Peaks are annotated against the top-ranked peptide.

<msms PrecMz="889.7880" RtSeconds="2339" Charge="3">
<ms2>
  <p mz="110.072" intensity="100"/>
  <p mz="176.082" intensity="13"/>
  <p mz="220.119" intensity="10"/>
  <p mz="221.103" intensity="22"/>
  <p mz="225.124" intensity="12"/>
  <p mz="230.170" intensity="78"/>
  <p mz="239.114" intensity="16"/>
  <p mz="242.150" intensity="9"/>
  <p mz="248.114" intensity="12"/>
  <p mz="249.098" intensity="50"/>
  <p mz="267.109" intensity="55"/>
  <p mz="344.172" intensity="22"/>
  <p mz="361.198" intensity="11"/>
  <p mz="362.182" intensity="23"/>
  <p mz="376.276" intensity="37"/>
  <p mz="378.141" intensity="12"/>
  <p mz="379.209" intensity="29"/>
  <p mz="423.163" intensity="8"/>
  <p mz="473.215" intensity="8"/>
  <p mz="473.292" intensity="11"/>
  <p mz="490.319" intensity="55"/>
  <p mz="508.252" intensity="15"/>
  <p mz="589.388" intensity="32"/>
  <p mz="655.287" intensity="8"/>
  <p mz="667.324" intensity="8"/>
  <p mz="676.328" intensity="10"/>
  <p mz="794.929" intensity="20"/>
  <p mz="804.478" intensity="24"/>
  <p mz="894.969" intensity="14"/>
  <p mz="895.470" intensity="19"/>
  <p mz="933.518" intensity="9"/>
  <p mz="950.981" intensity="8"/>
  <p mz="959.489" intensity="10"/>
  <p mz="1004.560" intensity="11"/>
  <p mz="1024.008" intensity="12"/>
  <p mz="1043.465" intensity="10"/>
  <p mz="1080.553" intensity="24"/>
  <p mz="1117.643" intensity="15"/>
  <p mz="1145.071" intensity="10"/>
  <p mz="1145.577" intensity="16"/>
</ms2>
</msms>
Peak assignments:
376.276: y1 +K[TMT6plex]
490.319: y2 +N
589.388: y3 +V
804.478: y5 +SQ
933.518: y6 +E
1004.560: y7 +A
1117.643: y8 +I
794.929: y12++
894.969: y14++ +AE
959.489: y15++ +E
1024.008: y16++ +E
1080.553: y17++ +L
1145.071: y18++ +E
242.150: b2 +IQ
379.209: b3 +H
508.252: b4 +E
473.292: y2-NH3
950.981: y15-NH3++
225.124: b2-NH3
361.198: b3-H2O
362.182: b3-NH3
239.114: internal HE-CO
249.098: internal HE-H2O
267.109: internal HE
110.072: immonium H
230.170: cleaved tag
895.470: y14++ M+1
1145.577: y18++ M+1
Rank 1: IQHELEEAEERADIAESQVNK[TMT6plex]
Estimated probability: 50%
Competing matches: LQHELEEAEERADIAESQVNK[TMT6plex] [50%]
Leucine and isoleucine cannot be told apart here.

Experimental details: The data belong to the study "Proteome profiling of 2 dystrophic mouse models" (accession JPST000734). The material is from Mus musculus. Sample details: strain: C57BL/6 background; material: tibialis anterior muscle; health: mixed: healthy and Duchenne muscular dystrophy models; multiplexed genotypes: wild type, mdx, mdx52 (3 mice each); fraction: IEF fraction 37. The enzyme used for digestion was trypsin. The instrument was Q Exactive, and the fragmentation method was HCD.